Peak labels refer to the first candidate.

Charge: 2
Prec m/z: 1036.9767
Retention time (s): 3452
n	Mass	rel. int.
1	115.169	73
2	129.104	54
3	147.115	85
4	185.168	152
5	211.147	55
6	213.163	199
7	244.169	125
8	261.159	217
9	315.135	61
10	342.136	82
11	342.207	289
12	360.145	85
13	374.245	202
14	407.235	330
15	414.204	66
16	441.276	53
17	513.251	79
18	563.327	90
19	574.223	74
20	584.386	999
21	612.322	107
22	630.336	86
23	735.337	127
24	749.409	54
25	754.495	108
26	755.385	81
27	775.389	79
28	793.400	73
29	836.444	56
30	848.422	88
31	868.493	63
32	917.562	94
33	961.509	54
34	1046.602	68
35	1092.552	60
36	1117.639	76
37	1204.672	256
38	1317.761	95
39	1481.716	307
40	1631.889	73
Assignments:
735.337,y6
848.422,y7 +L
961.509,y8 +L
1092.552,y9 +M
1481.716,y12 +PYE
360.145,b3 +ETE
342.136,b3-H2O
574.223,b5-H2O
Call: ETEMTPYEMLLSESQER
Conf.: 90%
PTMs: none
Precursor mass error: +15.0 ppm
Backbone bonds with an ion: 6 of 16
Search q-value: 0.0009
Source protein: Phosphoribosylformylglycinamidine synthase subunit PurL (purL, A0A1D2LE28)
Position in protein: 307-323
Organism: Brochothrix thermosphacta
Measured neutral mass: 2071.939 Da
Apparently also in the isolation window: LVEVGEQISAEYGIPIINK [z=2] - y1 147.115, b2 213.163, y2 261.159, b3 342.207, y3 374.245, b4 441.276, y5 584.386, y7 754.495, b8 868.493, y8 917.562, y9 1046.602, y10 1117.639, y11 1204.672, y12 1317.761, y15 1631.889

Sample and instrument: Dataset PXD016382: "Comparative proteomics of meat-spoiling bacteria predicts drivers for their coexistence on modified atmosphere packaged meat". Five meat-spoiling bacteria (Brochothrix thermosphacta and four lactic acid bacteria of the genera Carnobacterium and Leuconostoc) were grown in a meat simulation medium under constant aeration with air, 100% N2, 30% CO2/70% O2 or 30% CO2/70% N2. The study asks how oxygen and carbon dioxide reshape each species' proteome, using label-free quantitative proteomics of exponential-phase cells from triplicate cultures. Recorded for this sample: material: bacterial cells; medium: meat simulation medium; time: exponential growth phase. enzyme=trypsin. Note that the data were acquired on Q Exactive HF-X with HCD fragmentation.